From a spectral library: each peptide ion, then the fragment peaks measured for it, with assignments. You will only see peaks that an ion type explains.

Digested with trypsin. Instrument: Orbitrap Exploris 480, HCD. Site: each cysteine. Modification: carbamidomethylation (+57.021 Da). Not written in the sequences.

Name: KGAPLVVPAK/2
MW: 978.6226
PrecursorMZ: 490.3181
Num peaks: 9
129.102 999 y1-18
130.086 433 y1-17
147.113 973 y1
201.123 310 y2-17
315.203 521 y3
566.368 109 b6
665.434 342 b7
723.477 205 y7
851.527 243 y9
Est. probability: 99%

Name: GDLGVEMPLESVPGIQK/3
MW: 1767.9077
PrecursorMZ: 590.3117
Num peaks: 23
101.071 164 imm(Q)
102.055 174 imm(E)
104.053 71 imm(M)
129.102 162 y1-18
147.112 61 y1
257.161 56 y2-18
258.144 70 a3
271.667 145 y5^2
275.172 84 y2
286.139 163 b3
340.187 165 internal-PLE
343.160 68 b4
396.223 110 internal-PGIQ
414.235 89 a5
442.230 85 b5
534.306 73 y10^2
542.328 999 y5
571.268 97 b6
641.395 54 y6
702.314 131 b7
728.431 194 y7
857.474 206 y8
1067.613 174 y10
Est. probability: 99%

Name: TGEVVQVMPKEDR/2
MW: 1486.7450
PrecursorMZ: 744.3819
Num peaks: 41
101.071 44 imm(Q)
102.055 48 imm(E)
159.077 186 b2
175.119 330 y1
187.072 49 internal-GE
228.135 82 internal-VQ
229.118 103 internal-EV
258.145 40 internal-KE
286.139 102 internal-GEV
288.119 929 b3
290.146 193 y2
327.203 106 internal-VVQ
359.193 180 a4
369.178 94 b4-18
387.187 700 b4
419.188 39 y3
458.263 132 a5
468.242 54 b5-18
486.256 277 b5
493.248 53 y8-17^2
501.754 63 y8^2
551.289 160 y9^2
586.321 37 a6
596.302 78 b6-18
597.293 81 b6-17
600.823 90 y10^2
614.316 209 b6
644.336 775 y5
665.350 42 y11^2
685.387 54 a7
695.377 52 b7-18
713.383 202 b7
775.377 794 y6
844.425 84 b8
874.446 714 y7
984.497 69 y8-18
985.478 179 y8-17
1002.503 999 y8
1101.573 640 y9
1200.643 90 y10
1313.635 66 b12
Est. probability: 99%

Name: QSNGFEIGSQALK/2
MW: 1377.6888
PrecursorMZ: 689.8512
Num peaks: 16
101.071 810 a1
102.055 272 imm(E)
120.081 390 imm(F)
129.102 639 y1-18
130.086 360 y1-17
147.113 867 y1
188.102 241 a2
198.087 221 b2-18
216.097 375 b2
260.196 460 y2
370.135 844 b4-17
517.203 246 b5-17
603.346 999 y6
646.248 208 b6-17
716.433 572 y7
845.473 551 y8
Est. probability: 99%

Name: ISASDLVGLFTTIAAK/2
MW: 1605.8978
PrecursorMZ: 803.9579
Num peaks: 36
120.081 55 imm(F)
130.086 48 y1-17
147.113 77 y1
159.077 67 internal-SA
173.128 91 a2
183.113 129 b2-18
201.123 159 b2
229.118 34 internal-DL
254.149 154 b3-18
274.103 87 internal-ASD
289.186 123 y3
316.148 38 internal-SDL
328.186 44 internal-DLV
359.192 63 b4
361.136 140 internal-SASD
387.189 73 internal-ASDL
402.271 56 y4
446.225 69 a5
456.208 240 b5-18
474.218 254 b5
503.316 44 y5
569.295 47 b6-18
587.307 101 b6
604.366 106 y6
668.364 37 b7-18
686.379 75 b7
743.382 37 b8
751.435 202 y7
864.522 123 y8
921.539 999 y9
1020.607 545 y10
1133.683 170 y11
1248.717 114 y12
1335.760 146 y13
1406.797 94 y14
1493.825 73 y15
Est. probability: 99%